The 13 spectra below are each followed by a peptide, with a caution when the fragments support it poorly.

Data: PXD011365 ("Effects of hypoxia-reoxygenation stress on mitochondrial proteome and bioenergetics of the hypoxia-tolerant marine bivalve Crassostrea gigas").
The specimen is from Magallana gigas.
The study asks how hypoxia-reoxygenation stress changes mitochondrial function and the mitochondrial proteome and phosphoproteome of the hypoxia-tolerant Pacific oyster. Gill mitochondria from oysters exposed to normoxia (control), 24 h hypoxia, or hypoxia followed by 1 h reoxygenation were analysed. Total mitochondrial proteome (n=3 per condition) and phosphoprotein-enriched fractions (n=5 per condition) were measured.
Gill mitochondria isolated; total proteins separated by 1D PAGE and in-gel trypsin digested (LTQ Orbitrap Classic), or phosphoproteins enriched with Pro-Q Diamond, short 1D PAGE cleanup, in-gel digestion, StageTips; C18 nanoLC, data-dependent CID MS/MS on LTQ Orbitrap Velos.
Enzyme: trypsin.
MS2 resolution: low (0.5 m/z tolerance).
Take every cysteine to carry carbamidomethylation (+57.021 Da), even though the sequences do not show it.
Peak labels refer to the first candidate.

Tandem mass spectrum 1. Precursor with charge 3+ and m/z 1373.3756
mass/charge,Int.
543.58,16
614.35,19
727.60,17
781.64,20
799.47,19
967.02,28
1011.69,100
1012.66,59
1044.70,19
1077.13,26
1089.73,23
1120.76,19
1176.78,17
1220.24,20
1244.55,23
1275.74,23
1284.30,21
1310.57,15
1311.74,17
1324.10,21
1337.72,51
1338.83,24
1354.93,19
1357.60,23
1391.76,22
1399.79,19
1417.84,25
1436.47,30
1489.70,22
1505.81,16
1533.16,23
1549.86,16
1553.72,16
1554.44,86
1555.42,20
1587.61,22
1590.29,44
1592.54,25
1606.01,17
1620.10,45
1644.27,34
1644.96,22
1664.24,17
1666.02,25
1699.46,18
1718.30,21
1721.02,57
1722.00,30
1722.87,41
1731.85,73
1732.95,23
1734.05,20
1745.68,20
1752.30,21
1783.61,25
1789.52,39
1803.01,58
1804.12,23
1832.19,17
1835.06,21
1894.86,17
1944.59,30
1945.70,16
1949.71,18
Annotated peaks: none
Candidate: no confident match

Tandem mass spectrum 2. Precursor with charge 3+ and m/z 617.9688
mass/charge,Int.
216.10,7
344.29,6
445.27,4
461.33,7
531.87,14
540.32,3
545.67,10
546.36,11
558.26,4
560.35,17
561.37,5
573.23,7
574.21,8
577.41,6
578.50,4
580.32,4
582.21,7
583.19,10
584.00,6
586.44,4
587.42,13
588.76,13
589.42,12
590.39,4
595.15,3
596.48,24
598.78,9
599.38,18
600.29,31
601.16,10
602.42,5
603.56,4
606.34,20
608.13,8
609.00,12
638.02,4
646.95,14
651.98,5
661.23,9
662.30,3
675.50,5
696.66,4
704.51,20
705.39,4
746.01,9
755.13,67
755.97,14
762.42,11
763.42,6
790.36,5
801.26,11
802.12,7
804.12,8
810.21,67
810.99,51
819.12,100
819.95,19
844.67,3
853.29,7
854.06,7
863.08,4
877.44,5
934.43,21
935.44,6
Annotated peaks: y6 (661.23), y12++ (675.50), b5 (602.42), b10++ (596.48), a5 (574.21), b9++ or y10++ (545.67), b10-H2O++ or y5-NH3 (587.42), y7 or b6 (762.42), y6 M+1 (662.30)
Candidate: QTCIVCNITTGENTLK
Certainty: 0.40
Alternatives: other (prob. 0.60)

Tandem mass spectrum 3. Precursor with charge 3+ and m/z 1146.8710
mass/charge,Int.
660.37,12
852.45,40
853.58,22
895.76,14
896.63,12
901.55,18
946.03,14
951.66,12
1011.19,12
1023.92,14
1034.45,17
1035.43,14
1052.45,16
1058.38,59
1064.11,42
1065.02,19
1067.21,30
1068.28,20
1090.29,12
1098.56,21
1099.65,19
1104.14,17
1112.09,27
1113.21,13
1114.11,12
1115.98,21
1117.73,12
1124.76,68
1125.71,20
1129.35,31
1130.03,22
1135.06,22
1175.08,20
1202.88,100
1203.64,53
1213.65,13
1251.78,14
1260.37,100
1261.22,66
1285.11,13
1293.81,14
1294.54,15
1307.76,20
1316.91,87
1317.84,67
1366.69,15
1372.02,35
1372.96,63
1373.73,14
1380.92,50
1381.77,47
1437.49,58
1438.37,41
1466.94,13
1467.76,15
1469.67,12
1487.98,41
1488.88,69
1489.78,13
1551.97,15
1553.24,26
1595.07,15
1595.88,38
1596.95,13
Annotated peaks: y8 (852.45), y9 +V (951.66), y10 +F (1098.56), y11 +D (1213.65), y14 +PGV (1466.94), y15 +E (1595.88), y17++ +GH (895.76), y18++ +T (946.03), y20++ +NQ (1067.21), y21++ +D (1124.76), y23++ +GV (1202.88), y24++ +D (1260.37), y25++ +I (1316.91), y26++ +Q (1380.92), y27++ +L (1437.49), y28++ +T (1487.98), y30++ +GA (1551.97), b10 (1034.45), b25++ (1293.81), y12-H2O (1294.54), b7-H2O (660.37), b9-H2O (901.55), b22-H2O++ (1104.14), b10 M+1 (1035.43), y10 M+1 (1099.65), y15 M+1 (1596.95)
Candidate: TFSGATLQIDGVDNQTGHEPGVDFVGSGTNFNR via the M+1 peak
Certainty: 0.90
Chemical formula: C147H221N43O53
Cleavages seen: 17 of 32

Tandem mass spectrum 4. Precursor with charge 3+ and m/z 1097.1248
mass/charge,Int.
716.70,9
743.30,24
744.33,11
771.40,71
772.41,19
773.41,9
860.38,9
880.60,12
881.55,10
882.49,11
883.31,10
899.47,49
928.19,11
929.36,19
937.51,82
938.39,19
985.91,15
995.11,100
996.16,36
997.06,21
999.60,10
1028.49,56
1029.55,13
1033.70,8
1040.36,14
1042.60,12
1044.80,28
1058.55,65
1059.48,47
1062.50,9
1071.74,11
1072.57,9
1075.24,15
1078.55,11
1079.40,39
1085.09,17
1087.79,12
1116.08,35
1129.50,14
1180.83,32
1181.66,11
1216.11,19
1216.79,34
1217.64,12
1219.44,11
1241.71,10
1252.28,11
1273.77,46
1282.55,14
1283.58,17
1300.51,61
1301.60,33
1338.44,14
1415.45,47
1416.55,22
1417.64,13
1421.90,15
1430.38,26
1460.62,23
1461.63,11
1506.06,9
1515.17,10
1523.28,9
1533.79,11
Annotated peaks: none
Candidate: not identified

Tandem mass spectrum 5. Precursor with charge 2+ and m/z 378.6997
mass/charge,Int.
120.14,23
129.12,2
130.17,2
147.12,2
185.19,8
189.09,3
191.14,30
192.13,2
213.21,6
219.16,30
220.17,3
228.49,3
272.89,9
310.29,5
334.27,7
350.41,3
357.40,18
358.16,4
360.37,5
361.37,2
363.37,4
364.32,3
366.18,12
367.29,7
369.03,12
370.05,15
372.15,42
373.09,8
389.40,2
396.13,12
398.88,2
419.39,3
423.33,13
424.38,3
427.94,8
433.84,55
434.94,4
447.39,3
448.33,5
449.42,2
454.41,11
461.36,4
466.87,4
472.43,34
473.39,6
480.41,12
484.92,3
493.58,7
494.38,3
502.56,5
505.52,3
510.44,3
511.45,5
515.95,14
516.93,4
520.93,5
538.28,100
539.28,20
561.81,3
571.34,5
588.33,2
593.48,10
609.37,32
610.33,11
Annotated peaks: none
Candidate: not identified

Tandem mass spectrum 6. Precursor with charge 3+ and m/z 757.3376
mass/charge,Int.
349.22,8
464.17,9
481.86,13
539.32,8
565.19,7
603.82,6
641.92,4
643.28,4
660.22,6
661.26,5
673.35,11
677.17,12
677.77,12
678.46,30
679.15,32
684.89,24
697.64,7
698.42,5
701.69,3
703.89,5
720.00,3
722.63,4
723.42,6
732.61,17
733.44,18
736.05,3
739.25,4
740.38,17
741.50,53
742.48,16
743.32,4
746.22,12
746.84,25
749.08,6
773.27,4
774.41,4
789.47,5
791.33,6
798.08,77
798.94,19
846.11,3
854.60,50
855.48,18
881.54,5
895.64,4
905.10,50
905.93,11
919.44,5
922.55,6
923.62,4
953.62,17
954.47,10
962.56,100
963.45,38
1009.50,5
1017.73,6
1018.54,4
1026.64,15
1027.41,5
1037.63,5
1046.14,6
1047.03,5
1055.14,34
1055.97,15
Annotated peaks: none
Candidate: no confident match

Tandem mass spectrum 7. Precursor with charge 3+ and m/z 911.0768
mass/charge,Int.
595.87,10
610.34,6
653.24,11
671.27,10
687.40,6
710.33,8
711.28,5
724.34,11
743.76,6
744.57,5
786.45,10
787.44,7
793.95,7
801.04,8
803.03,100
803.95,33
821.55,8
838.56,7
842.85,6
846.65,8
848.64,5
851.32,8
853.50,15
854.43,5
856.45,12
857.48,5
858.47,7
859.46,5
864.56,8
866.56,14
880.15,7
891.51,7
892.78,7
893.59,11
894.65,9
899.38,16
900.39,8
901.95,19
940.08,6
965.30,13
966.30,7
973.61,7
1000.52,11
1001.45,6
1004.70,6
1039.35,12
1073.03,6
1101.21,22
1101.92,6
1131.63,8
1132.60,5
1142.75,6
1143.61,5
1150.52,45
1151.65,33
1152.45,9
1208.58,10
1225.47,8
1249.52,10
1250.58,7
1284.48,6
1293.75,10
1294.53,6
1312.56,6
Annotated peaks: none
Candidate: unknown

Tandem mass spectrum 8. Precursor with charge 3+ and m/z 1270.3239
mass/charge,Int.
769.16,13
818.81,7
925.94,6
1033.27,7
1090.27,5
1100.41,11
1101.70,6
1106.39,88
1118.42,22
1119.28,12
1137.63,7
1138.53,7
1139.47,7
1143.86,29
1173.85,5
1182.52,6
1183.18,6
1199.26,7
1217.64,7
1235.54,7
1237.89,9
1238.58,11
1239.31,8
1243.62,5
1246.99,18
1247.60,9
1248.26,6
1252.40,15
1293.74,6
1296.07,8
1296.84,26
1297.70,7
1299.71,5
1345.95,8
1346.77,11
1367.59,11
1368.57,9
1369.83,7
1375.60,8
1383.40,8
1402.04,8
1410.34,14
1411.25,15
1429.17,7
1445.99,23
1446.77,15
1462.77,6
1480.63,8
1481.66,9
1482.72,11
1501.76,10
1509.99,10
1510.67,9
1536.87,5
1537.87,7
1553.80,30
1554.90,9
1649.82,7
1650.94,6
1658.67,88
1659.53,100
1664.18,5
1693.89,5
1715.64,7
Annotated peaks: none
Candidate: not identified

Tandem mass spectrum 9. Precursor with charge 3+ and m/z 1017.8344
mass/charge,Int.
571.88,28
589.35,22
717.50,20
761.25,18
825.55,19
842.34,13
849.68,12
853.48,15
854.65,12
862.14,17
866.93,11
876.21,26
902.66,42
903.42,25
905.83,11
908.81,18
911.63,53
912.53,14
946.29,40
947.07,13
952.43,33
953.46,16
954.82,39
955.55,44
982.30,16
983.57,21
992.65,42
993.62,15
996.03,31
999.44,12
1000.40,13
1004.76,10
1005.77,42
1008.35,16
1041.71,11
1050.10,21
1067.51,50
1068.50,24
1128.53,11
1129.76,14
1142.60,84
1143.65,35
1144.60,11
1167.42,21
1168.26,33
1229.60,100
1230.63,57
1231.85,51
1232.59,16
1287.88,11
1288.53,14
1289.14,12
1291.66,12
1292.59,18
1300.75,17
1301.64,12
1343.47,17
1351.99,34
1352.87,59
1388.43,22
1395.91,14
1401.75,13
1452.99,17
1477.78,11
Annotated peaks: none
Candidate: none found

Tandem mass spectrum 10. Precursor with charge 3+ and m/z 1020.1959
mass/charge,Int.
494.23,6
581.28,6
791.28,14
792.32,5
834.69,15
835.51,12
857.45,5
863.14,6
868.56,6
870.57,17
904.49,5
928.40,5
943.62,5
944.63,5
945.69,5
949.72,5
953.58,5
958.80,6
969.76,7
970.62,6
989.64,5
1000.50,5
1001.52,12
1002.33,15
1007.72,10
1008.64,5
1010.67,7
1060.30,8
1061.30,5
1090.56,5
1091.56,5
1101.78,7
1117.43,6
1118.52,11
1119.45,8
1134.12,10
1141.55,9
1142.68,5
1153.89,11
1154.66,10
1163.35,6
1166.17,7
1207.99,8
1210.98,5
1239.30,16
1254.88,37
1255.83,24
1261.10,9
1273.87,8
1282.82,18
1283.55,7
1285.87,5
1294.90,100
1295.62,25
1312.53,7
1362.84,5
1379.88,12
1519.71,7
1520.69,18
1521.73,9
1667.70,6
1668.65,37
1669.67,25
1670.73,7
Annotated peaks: none
Candidate: no reliable match

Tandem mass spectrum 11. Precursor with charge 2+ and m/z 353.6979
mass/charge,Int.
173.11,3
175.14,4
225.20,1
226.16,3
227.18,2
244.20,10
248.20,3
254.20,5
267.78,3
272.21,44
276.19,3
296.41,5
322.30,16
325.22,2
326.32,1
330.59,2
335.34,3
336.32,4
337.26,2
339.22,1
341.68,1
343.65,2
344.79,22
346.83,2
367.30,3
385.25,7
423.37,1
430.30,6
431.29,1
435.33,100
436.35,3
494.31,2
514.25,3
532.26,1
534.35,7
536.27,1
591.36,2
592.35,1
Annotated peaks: none
Candidate: none found

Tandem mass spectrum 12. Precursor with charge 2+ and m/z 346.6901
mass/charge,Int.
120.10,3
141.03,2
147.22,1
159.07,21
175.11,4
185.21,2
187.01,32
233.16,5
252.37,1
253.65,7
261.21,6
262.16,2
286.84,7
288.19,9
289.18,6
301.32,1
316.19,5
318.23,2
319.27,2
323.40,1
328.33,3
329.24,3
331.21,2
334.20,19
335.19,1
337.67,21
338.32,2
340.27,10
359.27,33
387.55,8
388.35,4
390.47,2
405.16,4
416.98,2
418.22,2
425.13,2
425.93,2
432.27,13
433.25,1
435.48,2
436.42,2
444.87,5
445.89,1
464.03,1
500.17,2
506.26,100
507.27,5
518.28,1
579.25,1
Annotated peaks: none
Candidate: no peptide assigned

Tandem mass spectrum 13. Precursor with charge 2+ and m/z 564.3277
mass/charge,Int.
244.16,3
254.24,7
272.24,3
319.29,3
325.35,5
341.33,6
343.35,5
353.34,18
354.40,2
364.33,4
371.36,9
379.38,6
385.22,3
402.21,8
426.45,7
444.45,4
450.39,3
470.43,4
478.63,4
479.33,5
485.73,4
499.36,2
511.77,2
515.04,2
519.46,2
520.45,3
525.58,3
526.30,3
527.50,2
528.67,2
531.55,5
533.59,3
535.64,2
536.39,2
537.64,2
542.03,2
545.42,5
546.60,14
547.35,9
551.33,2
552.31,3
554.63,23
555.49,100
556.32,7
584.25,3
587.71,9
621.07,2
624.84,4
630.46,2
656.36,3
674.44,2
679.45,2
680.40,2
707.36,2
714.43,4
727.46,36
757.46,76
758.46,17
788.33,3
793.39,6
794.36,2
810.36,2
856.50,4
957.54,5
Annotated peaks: none
Candidate: unassigned